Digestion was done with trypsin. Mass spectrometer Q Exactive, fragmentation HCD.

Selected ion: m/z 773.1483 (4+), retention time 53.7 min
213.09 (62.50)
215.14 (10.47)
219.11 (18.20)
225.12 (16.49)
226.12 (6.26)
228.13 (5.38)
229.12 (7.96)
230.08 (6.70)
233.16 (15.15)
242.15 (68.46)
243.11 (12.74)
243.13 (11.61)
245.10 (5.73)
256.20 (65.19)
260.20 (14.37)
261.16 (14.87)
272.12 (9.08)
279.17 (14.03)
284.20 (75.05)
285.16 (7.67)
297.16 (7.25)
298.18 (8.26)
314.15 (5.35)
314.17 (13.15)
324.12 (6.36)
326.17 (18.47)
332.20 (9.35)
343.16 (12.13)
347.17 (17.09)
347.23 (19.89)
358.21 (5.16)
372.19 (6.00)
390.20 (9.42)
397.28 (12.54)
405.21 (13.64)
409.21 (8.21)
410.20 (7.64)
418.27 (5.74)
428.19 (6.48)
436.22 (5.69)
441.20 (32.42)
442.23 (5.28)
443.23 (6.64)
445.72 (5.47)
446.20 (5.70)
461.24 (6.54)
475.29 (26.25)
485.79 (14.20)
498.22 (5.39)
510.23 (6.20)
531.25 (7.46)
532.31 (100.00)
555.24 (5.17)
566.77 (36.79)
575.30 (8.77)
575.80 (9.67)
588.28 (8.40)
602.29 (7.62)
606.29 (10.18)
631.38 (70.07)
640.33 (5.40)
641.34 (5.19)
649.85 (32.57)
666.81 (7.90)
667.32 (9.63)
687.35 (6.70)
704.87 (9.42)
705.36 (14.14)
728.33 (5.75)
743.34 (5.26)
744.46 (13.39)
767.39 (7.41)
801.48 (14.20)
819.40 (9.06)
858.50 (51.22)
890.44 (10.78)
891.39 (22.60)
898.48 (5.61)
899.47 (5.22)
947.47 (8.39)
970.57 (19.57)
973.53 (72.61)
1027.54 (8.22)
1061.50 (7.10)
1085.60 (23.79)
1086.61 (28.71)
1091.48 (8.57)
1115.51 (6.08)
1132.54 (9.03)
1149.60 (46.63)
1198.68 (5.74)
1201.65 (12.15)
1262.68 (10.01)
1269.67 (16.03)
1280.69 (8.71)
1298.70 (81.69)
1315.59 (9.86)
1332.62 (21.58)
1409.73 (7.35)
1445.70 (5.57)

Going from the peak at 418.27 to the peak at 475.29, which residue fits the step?
Gap of 57.02 observed, consistent with residue mass 57.02 for glycine (G).

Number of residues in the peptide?
The peptide is 32 residues long.

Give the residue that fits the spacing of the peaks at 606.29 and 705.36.
gap=99.07; residue=valine (V); residue mass=99.07

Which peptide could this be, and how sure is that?
IQYGGSVNAGNAAELFAQPDIDGGLVGGASLK - 99%

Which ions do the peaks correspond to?
mz,ion
260.20,y2
347.23,y3
418.27,y4
475.29,y5
532.31,y6
631.38,y7
744.46,y8
801.48,y9
858.50,y10
973.53,y11
1086.61,y12
1201.65,y13
1298.70,y14
649.85,y14^2+
242.15,b2
405.21,b3
606.29,b6
705.36,b7
819.40,b8
890.44,b9
1061.50,b11
1132.54,b12
1332.62,b14
1445.70,b15
1280.69,y14-H2O
641.34,y14-NH3^2+
1409.73,y15-NH3
704.87,y15-H2O^2+
225.12,b2-NH3
588.28,b6-H2O
687.35,b7-H2O
1115.51,b12-NH3
1315.59,b14-NH3
213.09,internal PD
215.14,internal EL-CO
219.11,internal FA
226.12,internal QP
228.13,internal GGL
229.12,internal DI
230.08,internal DGG
233.16,internal LF-CO
243.11,internal NAG
243.13,internal EL
261.16,internal LF
272.12,internal AAE
285.16,internal VNA
297.16,internal AQP
314.15,internal AGNA
314.17,internal AEL
326.17,internal PDI
332.20,internal LFA
343.16,internal IDGG
347.17,internal FAQ
372.19,internal SVNA
390.20,internal ELF
441.20,internal PDID
461.24,internal AELF
498.22,internal PDIDG
555.24,internal PDIDGG

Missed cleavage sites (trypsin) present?
No.

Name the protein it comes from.
Triosephosphate isomerase (tpiA, C7GDN1), residues 208 to 239.

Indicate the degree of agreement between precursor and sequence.
Theoretical m/z 773.1439; mass error +5.7 ppm.